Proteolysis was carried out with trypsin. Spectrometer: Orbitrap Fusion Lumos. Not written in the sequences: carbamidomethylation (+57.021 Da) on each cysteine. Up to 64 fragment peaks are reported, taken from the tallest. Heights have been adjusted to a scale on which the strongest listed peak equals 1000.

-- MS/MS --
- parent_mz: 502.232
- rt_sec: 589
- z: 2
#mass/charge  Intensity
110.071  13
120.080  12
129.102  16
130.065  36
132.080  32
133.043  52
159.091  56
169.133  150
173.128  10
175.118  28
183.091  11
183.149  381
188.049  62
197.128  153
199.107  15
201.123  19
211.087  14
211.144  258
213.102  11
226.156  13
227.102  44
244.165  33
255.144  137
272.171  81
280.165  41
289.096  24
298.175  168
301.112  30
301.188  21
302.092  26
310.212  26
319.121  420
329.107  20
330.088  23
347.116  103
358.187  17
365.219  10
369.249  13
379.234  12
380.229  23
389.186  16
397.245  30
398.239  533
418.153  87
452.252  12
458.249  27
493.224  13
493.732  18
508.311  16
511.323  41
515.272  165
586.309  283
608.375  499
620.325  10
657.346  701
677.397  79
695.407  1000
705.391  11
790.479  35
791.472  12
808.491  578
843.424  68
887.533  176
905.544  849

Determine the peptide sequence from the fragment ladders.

Neutral mass 1002.449 Da (precursor m/z 502.232, 2+).

y ladder from the C-terminus, baseline water + proton = 19.018:
y1 175.118: +156.100 = R
y2 272.171: +97.053 = P
y3 458.249: +186.078 = W
y4 515.272: +57.023 = G
y5 586.309: +71.037 = A
y6 657.346: +71.037 = A
y7 843.424: +186.078 = W
MH+ minus the last y ion: 160.03 = C(+57.02)

For the b series, read from the N-terminus and start from a proton (1.007):
b2 347.116: +346.109 = perhaps C(+57.02) + W (order unknown)
b3 418.153: +71.037 = A

The spectrum matches CWAAGWPR, whose calculated mass is 1002.449 Da.

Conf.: confident, 99%
Labelled peaks:
133.043: a_1
159.091: W immonium
175.118: y_1
255.144: y_2-NH3
272.171: y_2
319.121: a_2
329.107: b_2-H2O
347.116: b_2
418.153: b_3
458.249: y_3
493.224: prec-H2O^2
515.272: y_4
586.309: y_5
657.346: y_6
843.424: y_7